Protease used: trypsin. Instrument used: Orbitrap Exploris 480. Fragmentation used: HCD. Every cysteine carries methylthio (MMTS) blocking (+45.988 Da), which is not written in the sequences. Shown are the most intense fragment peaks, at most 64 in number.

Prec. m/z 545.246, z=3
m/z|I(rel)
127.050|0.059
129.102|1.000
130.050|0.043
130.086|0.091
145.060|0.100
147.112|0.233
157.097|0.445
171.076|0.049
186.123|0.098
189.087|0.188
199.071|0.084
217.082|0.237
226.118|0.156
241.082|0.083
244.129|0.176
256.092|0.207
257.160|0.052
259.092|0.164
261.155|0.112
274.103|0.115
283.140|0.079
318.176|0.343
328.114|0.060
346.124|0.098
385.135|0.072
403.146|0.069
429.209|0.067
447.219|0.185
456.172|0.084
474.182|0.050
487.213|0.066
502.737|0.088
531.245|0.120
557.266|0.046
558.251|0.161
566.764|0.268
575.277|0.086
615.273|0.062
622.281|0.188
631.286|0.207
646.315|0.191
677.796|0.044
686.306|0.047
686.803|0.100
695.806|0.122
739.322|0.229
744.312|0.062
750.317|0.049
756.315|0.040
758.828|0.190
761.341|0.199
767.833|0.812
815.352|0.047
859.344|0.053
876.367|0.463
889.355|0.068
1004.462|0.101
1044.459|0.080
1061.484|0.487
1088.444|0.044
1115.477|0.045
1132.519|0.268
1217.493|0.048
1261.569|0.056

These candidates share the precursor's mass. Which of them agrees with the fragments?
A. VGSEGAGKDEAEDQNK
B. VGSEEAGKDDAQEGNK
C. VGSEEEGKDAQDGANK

Choice B (VGSEEAGKDDAQEGNK). Compare the matched b and y ions: 11 for A, 22 for B and 12 for C.

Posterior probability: 99%
Annotation: {"y1 +K": 147.11, "y2 +N": 261.16, "y3 +G": 318.18, "y4 +E": 447.22, "y5 +Q": 575.28, "y6 +A": 646.32, "y7 +D": 761.34, "y8 +D": 876.37, "y9 +K": 1004.46, "y9^2": 502.74, "y10 +G": 1061.48, "y10^2": 531.25, "y11 +A": 1132.52, "y11^2": 566.76, "y12 +E": 1261.57, "y12^2": 631.29, "y13^2 +E": 695.81, "y14^2 +S": 739.32, "y15^2 +G": 767.83, "b2 +VG": 157.10, "b3 +S": 244.13, "b15^2": 744.31, "y1-NH3": 130.09, "y4-H2O": 429.21, "y5-H2O": 557.27, "y5-NH3": 558.25, "y8-NH3": 859.34, "y10-NH3": 1044.46, "y12-H2O^2": 622.28, "y13-H2O^2": 686.80, "y15-H2O^2": 758.83, "b3-H2O": 226.12, "a2": 129.10, "GS-H2O internal": 127.05, "GS internal": 145.06, "GK internal": 186.12, "SE-CO internal": 189.09, "SE-H2O internal": 199.07, "SE internal": 217.08, "EE-H2O internal": 241.08, "GSE-H2O internal": 256.09, "AGK internal": 257.16, "EE internal": 259.09, "GSE internal": 274.10, "SEE-H2O internal": 328.11, "SEE internal": 346.12, "GSEE internal": 403.15}